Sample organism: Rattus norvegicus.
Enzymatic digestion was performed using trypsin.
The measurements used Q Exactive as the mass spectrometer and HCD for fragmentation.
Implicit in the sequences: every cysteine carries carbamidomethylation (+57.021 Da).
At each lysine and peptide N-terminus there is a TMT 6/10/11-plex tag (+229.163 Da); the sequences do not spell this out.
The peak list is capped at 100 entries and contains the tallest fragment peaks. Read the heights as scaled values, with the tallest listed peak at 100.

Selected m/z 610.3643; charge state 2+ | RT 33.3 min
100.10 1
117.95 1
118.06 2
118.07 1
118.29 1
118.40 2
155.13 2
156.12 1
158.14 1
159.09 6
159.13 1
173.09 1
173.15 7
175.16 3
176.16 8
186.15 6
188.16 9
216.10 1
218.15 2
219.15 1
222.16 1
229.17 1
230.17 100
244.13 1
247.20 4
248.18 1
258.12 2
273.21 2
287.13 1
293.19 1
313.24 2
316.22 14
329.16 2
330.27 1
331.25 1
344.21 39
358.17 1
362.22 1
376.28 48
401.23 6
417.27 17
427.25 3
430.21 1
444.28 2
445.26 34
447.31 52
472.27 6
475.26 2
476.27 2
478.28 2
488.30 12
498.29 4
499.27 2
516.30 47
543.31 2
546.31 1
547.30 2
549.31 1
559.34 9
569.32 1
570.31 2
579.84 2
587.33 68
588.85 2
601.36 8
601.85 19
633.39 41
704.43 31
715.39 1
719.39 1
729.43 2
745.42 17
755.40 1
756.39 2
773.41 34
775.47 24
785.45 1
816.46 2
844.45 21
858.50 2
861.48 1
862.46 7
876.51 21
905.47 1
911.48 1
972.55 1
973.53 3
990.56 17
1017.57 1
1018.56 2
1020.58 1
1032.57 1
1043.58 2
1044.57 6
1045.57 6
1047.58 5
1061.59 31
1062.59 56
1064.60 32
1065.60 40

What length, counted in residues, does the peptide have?
The peptide has 7 residues.

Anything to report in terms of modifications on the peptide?
None.

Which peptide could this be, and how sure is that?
{"NTAAWAK": "very high"}

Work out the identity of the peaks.
| m/z | ion |
|---|---|
| 230.17 | cleaved tag |
| 587.33 | b4 |
| 447.31 | y2 |
| 376.28 | y1 |
| 516.30 | b3 |
| 633.39 | y3 |
| 344.21 | b1 |
| 445.26 | b2 |
| 773.41 | b5 |
| 704.43 | y4 |
| 775.47 | y5 |
| 844.45 | b6 |
| 876.51 | y6 |
| 601.85 | precursor-17^2 |
| 745.42 | a5 |
| 417.27 | a2 |
| 316.22 | a1 |
| 488.30 | a3 |
| 559.34 | a4 |
| 601.36 | precursor-18^2 |
| 159.09 | imm(W) |
| 498.29 | b3-18 |
| 427.25 | b2-18 |
| 570.31 | b4-17 |
| 258.12 | internal AW |
| 816.46 | a6 |
| 499.27 | b3-17 |
| 756.39 | b5-17 |
| 329.16 | internal AAW |
| 858.50 | y6-18 |
| 430.21 | internal TAAW |
| 244.13 | internal TAA |
| 173.09 | internal TA |
| 569.32 | b4-18 |
| 755.40 | b5-18 |